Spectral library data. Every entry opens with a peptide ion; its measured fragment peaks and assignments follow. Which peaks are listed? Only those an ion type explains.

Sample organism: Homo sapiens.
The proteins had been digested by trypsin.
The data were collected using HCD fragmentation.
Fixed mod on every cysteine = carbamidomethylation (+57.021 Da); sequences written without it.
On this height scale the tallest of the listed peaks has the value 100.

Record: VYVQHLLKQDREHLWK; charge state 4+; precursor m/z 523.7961
101.072 11 Imm-Q
102.056 12 Imm-E
110.072 34 Imm-H
129.103 27 y_1-H2O
130.087 13 y_1-NH3
136.077 100 Imm-Y
147.114 17 y_1
159.093 18 Imm-W
228.135 9 VQ internal
235.146 74 a_2
251.152 6 HL internal
263.141 17 b_2
333.195 14 y_2
534.969 17 y_12+++
610.680 34 y_14+++
665.035 47 y_15+++
665.369 64 y_15+++ 13C
676.881 12 y_10++
677.383 13 y_10++ 13C
733.420 13 y_11++
793.437 6 y_12-NH3++
801.952 31 y_12++
857.471 7 y_13-NH3++
857.975 9 y_13-NH3++ 13C
865.984 11 y_13++
Match probability: 99%

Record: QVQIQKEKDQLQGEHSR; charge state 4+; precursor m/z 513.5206
175.118 20 y_1
200.108 19 y_3++
200.139 34 a_2
210.123 14 b_2-H2O
211.107 15 b_2-NH3
214.154 18 QI-CO internal
228.133 14 b_2
242.149 12 QI internal
244.092 12 DQ internal
262.150 17 y_2
293.140 7 y_5++
338.181 24 b_3-H2O
339.165 49 b_3-NH3
348.164 10 y_6-H2O++
348.654 17 y_6-NH3++
399.208 44 y_3
451.264 12 b_4-H2O
469.225 7 y_8-NH3++
509.017 12 precursor-H2O++++
509.266 14 precursor-NH3++++
528.248 12 y_4
579.322 11 b_5-H2O
585.272 100 y_5
599.300 13 y_10++
604.326 7 b_10-H2O++
604.824 7 b_10-H2O++ 13C
655.314 8 y_11-NH3++
663.822 9 y_11++
695.319 7 y_6-H2O
696.300 19 y_6-NH3
713.331 48 y_6
719.356 8 y_12-NH3++
727.869 19 y_12++
728.369 19 y_12++ 13C
783.390 11 y_13-NH3++
826.413 13 y_7
954.473 8 y_8
1069.500 8 y_9
Match probability: 99%

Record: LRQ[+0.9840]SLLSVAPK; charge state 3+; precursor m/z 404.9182
129.103 11 y_1-H2O
130.087 5 y_1-NH3
141.103 3 AP-CO internal
147.114 11 y_1
159.114 14 SV-CO internal
169.098 5 AP internal
173.130 3 SL-CO internal
187.109 8 SV internal
201.125 2 SL internal
226.157 12 y_2-H2O
244.167 85 y_2
251.157 1 y_5++
253.167 6 b_2-NH3
258.146 2 SVA internal
270.195 3 b_2
307.699 2 y_6++
315.205 40 y_3
399.247 2 precursor-NH3+++
414.274 12 y_4
458.274 8 a_4
468.261 8 b_4-H2O
486.271 37 b_4
501.307 63 y_5
571.360 44 a_5
581.347 4 b_5-H2O
596.387 4 y_6-H2O
599.356 100 b_5
614.394 21 y_6
684.446 8 a_6
712.438 13 b_6
781.467 5 b_7-H2O
799.478 5 b_7
Match probability: 99%